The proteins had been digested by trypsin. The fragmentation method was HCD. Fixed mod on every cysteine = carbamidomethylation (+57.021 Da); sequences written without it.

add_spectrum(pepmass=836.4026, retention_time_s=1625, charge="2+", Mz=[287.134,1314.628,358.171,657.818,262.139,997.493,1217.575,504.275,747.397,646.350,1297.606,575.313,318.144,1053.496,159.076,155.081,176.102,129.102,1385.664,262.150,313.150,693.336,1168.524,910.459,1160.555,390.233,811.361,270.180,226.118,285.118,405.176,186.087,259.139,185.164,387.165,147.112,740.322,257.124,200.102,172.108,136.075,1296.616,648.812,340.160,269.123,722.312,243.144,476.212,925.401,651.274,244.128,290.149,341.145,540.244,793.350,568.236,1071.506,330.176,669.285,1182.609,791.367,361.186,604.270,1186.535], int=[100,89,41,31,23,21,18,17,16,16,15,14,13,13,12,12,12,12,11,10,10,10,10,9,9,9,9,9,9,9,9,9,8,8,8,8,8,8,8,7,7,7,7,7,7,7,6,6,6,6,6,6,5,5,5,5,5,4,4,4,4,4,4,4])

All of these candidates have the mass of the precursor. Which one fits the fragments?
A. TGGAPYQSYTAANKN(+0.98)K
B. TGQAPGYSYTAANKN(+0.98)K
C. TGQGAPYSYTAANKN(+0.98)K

B

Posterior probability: 99%
Ions assigned:
* 129.102 = y1-H2O+
* 136.075 = imm Y
* 147.112 = y1+
* 155.081 = PG internal
* 159.076 = b2+
* 172.108 = QA-CO internal
* 186.087 = GQ internal
* 200.102 = QA internal
* 226.118 = APG internal
* 243.144 = NK internal
* 244.128 = y2-H2O+
* 257.124 = GQA internal
* 259.139 = a3+
* 262.139 = y2+
* 269.123 = b3-H2O+
* 287.134 = b3+
* 318.144 = PGY internal
* 330.176 = a4+
* 340.160 = b4-H2O+
* 341.145 = b4-NH3+
* 358.171 = b4+
* 390.233 = y3+
* 405.176 = PGYS internal
* 504.275 = y4+
* 568.236 = PGYSY internal
* 575.313 = y5+
* 646.350 = y6+
* 648.812 = y12-H2O++
* 657.818 = y12++
* 669.285 = PGYSYT internal
* 693.336 = y13++
* 747.397 = y7+
* 910.459 = y8+
* 925.401 = b9+
* 997.493 = y9+
* 1160.555 = y10+
* 1168.524 = b12+
* 1217.575 = y11+
* 1296.616 = y12-H2O+
* 1297.606 = y12-NH3+
* 1314.628 = y12+
* 1385.664 = y13+